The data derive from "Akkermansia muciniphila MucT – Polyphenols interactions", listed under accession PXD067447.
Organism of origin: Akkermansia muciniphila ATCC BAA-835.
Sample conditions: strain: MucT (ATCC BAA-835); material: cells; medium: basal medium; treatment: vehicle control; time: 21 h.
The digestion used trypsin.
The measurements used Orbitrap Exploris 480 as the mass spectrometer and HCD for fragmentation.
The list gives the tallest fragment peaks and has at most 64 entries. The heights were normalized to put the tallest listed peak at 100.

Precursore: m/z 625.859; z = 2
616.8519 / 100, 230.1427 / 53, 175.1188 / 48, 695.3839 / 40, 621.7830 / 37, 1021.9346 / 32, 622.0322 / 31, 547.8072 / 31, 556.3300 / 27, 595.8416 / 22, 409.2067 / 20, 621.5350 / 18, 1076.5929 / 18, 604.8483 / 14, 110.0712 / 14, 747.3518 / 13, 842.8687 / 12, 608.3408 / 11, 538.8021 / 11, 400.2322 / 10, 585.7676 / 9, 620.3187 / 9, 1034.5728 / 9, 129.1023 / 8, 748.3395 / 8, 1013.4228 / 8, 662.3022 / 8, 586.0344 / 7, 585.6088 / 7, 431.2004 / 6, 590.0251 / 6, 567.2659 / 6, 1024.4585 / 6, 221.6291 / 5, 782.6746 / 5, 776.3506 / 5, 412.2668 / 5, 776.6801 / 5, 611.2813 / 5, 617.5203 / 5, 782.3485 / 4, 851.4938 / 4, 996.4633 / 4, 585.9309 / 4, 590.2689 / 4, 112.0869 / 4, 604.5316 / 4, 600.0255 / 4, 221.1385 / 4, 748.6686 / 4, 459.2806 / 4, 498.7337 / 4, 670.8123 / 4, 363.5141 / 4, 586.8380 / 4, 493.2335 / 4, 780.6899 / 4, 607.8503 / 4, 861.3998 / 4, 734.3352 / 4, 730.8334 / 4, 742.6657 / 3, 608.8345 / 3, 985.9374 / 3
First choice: AALRPADGPARR 0.80
Identified fragments:
- 112.09: immonium R-NH3
- 175.12: y1
- 412.27: b4
- 538.80: b11(2+)
- 556.33: y5
- 616.85: precursor-H2O(2+)
- 695.38: b7
- 1076.59: b11
Probable second peptide in the scan: SGPPRHDNYHHDRDGWDQRR, charge 4, m/z 626.04; its peaks: y3 459.28, b7 747.35, b8 861.40, b9 1024.46